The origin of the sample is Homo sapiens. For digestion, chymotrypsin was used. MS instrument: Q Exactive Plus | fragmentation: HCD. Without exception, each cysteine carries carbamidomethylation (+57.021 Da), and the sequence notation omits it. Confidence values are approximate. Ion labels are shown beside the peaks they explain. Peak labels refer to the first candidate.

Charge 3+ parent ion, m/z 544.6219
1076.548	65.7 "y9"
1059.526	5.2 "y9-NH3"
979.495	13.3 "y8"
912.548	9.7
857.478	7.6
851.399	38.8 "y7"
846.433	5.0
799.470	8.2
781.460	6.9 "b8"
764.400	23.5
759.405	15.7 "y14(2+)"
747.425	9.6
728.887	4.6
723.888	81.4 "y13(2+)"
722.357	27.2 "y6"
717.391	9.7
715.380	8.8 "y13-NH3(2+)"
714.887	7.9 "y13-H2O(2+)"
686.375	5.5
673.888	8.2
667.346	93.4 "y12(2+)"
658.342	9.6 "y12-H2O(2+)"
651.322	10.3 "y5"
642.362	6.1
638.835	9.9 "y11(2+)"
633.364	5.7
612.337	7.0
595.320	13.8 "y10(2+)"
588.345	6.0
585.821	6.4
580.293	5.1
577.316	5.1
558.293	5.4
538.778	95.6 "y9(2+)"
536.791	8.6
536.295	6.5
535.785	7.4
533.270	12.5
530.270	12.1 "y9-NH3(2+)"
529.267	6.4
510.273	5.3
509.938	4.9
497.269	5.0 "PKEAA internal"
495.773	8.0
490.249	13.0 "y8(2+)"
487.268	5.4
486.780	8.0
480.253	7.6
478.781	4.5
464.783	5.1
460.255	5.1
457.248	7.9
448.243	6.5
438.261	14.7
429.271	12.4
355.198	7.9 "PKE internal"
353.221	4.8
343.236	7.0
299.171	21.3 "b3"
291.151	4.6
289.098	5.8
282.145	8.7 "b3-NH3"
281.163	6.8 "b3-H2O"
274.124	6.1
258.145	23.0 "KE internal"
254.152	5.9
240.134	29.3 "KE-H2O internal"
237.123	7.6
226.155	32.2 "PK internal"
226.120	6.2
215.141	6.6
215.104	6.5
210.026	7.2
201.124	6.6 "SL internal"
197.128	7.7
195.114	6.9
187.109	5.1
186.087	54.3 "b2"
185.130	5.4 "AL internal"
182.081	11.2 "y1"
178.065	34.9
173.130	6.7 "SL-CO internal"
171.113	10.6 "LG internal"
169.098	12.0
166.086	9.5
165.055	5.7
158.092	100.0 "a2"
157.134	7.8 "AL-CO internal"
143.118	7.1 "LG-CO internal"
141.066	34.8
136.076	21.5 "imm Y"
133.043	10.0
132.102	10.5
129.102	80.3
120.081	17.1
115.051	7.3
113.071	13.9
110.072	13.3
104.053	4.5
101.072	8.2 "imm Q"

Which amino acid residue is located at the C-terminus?
Residue: tyrosine (Y).

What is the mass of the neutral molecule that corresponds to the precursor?
Mass (neutral) 1630.844 Da, computed as (m/z − 1.00728) × 3.

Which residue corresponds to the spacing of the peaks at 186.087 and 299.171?
The gap amounts to 113.084; the matching residue is leucine or isoleucine (L/I) at residue mass 113.084.

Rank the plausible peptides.
#1 NALGSLPKEAARQNY	almost certain, 99%

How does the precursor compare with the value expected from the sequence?
m/z calculated: 544.6215. Resulting error: +0.7 ppm.

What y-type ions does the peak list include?
y1, y5, y6, y7, y8, y9, y10, y11, y12, y13 and y14.